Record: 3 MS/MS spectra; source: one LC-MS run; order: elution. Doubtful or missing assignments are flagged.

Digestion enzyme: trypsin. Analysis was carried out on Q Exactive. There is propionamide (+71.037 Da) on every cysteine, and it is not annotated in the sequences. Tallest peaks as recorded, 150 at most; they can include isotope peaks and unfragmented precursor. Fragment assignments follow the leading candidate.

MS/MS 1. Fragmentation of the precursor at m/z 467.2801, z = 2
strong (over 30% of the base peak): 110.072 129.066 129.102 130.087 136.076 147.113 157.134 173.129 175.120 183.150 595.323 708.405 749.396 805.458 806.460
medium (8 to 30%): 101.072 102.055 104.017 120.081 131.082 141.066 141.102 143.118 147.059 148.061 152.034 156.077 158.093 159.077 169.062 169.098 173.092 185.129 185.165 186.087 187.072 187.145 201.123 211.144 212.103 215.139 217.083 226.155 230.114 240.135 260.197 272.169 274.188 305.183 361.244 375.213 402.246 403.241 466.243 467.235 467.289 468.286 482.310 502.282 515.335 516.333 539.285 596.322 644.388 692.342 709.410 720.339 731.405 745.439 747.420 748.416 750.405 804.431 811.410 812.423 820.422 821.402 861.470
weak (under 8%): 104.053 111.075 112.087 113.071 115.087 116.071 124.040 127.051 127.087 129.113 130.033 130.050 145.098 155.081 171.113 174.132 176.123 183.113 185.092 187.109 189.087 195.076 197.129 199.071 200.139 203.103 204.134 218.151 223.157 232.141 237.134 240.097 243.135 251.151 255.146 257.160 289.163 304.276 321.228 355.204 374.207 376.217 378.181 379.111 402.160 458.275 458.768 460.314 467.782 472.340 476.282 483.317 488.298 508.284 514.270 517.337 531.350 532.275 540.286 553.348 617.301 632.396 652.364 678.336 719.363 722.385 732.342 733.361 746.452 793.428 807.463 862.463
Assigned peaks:
mz,ion
175.12,y(1) +R
508.28,y(4) +VYA
595.32,y(5) +S
708.41,y(6) +L
805.46,y(7) +P
226.16,b(2) +KP
158.09,y(1)-17
289.16,y(5)-18(2+)
321.23,b(3)-18
458.28,precursor-18(2+)
458.77,precursor-17(2+)
112.09,imm. R-17
129.11,imm. R
136.08,imm. Y
176.12,y(1)+i
596.32,y(5)+i
709.41,y(6)+i
806.46,y(7)+i
807.46,y(7)+2i
Top hit: KPLSVYAR - 85% / another sequence or form - 15%
Monoisotopic mass: 932.5444 Da
Cleavages seen: 5 of 7
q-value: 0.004

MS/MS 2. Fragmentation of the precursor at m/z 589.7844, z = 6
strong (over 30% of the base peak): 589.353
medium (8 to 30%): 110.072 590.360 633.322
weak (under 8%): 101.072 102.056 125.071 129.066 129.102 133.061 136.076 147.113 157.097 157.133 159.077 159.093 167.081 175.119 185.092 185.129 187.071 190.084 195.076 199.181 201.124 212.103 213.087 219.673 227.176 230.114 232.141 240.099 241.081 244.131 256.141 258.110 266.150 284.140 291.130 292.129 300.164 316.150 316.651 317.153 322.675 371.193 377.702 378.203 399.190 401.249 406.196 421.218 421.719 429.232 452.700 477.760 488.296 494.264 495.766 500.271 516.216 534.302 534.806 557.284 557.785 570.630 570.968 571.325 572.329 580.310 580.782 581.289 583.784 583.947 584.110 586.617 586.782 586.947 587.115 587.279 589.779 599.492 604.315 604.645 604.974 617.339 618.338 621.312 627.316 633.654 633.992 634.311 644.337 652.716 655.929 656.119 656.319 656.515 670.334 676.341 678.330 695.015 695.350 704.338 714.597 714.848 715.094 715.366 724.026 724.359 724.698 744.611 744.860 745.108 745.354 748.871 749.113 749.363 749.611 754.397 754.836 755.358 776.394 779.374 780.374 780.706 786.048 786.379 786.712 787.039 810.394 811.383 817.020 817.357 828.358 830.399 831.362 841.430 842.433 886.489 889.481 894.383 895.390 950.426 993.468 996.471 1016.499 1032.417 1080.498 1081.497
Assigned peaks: -
Top hit: no confident match

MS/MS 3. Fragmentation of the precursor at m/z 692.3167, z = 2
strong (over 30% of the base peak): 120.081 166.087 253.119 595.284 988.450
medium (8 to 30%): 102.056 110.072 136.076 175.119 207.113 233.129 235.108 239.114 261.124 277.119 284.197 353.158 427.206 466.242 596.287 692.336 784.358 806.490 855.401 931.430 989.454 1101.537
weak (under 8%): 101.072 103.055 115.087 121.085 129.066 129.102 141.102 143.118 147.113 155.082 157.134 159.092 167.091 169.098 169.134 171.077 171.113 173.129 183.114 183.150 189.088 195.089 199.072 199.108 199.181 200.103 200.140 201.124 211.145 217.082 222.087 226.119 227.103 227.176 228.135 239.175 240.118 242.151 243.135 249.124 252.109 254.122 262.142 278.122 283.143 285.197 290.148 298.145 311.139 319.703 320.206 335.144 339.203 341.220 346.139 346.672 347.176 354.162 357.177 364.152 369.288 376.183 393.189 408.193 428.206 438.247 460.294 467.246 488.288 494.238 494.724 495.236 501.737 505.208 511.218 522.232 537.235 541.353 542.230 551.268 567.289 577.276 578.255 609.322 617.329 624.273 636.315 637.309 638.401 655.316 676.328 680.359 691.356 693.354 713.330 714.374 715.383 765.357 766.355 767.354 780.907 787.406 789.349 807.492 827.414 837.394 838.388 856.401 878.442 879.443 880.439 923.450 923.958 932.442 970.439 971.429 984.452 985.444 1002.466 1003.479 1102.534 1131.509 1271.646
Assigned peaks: -
Top hit: unassigned
A peptide near this m/z would explain some peaks: LGLLGFEIDHDR, charge 2, m/z 692.87; its peaks: b(2) 171.11, y(1) 175.12, b(3) 284.20, y(2) 290.15, y(3) 427.21, y(4) 542.23, y(5) 655.32, y(6) 784.36, y(7) 931.43, y(8) 988.45, y(9) 1101.54, y(11) 1271.65